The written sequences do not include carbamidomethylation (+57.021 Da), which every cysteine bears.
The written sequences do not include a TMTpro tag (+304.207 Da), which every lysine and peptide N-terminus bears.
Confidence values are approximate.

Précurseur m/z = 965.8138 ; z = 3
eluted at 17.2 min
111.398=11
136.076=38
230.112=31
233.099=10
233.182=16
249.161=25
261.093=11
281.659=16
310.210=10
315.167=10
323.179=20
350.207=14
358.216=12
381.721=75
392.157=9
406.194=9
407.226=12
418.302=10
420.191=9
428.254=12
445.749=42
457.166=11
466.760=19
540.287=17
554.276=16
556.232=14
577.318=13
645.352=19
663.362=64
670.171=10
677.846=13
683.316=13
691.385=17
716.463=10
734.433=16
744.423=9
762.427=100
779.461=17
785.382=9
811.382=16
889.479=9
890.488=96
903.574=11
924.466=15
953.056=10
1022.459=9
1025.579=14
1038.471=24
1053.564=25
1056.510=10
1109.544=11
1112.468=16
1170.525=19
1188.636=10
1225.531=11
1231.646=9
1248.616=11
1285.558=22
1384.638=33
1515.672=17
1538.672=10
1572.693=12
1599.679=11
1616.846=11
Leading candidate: EQTVQYILTMVDDMLQENHQR [99%]
Mods: only the fixed ones
Chemical formula: C117[13C]7H200N32[15N]2O41S2
Precursor mass error: -1.1 ppm
Explained intensity: 48%
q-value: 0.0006
From protein: V-type proton ATPase subunit H (ATP6V1H, Q9UI12)
Protein's organism: Homo sapiens
Neutral mass: 2894.420 Da
Residues the ladder does not order: E1-T3, I7-T9, D13-M14, N18-R21
Peak annotations: Y immonium (136.076); int. QT (230.112); y6++ (406.194); y4+ (554.276); b3-H2O+ (645.352); b3+ (663.362); y5+ (683.316); a4+ (734.433); b4-H2O+ (744.423); b4+ (762.427); y6+ (811.382); b5+ (890.488); y7+ (924.466); y8-NH3+ (1038.471); b6+ (1053.564); y9+ (1170.525); y10+ (1285.558); y11+ (1384.638); y12+ (1515.672); y13-NH3+ (1599.679)

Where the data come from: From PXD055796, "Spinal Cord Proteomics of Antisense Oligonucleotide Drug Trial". Derived from Homo sapiens. The sample: run type: fraction series; material: spinal cord tissue; extract: high-pH reversed-phase peptide fraction; fraction: 06. The protease used was trypsin. Instrument = Orbitrap Astral; fragmentation = HCD.